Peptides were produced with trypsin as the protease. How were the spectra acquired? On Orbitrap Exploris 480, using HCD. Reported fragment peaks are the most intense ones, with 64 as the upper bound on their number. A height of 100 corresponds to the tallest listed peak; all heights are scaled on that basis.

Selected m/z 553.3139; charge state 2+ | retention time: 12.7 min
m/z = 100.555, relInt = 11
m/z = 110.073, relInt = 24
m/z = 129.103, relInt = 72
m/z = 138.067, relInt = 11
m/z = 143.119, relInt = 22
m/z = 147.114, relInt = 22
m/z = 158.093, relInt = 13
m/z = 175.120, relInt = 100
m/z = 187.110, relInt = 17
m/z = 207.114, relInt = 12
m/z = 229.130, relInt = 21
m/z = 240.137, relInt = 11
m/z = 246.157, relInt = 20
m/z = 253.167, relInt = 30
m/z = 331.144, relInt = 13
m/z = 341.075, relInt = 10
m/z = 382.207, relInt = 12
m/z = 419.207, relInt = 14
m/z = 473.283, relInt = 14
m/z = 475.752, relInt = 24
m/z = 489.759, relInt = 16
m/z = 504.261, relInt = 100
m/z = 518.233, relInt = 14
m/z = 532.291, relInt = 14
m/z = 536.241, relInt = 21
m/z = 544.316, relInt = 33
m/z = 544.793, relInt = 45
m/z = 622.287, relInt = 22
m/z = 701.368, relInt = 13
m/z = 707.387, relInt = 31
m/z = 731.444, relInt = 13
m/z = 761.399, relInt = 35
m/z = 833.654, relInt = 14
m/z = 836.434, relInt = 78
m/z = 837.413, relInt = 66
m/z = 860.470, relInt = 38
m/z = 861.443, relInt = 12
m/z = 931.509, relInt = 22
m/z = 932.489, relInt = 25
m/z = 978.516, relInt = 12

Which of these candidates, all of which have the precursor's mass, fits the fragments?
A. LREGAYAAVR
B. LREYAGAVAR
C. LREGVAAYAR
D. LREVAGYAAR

The peptide is LREYAGAVAR (B). Tally of matched b and y ions: 5 for A, 9 for B, 6 for C and 6 for D.

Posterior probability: 99%
Fragment ions:
175.12 y1
836.43 y8
544.79 p-NH3^2+
860.47 b8
761.40 b7
544.32 y6
707.39 y7
253.17 b2-NH3
931.51 b9
229.13 y2-NH3
246.16 y2
473.28 y5
158.09 y1-NH3
382.21 b3-NH3